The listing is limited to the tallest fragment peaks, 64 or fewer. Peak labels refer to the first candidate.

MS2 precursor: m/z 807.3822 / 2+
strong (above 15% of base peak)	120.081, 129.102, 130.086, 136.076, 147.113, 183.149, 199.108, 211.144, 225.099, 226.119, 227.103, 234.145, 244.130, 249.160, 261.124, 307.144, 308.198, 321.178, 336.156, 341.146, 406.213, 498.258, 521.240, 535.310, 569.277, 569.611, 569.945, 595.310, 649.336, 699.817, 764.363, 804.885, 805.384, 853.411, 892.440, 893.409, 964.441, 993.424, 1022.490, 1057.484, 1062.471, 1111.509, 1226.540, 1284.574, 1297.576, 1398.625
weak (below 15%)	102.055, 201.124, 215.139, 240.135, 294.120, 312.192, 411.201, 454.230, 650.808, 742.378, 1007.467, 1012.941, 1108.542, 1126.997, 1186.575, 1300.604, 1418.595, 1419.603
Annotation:
147.113 y1 +K
234.145 y2 +S
321.178 y3 +S
535.310 y5 +TI
892.440 y8 +NQD
1007.467 y9 +D
129.102 y1-H2O
130.086 y1-NH3
136.076 immonium Y
Peptide call: [+42.0106]-KYIC[+57.0215]DNQDTISSK, 0.98
Modifications: acetylation on the N-terminus and carbamidomethylation on C4
Error: +5.9 ppm
Intensity explained: 18%
Precursor neutral mass: 1612.750 Da
Order not fixed by the main ion series: K1-C4, N6-D8, T9-I10

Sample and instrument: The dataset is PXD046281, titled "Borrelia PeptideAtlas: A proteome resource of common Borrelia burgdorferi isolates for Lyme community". The sample material stems from Borreliella burgdorferi.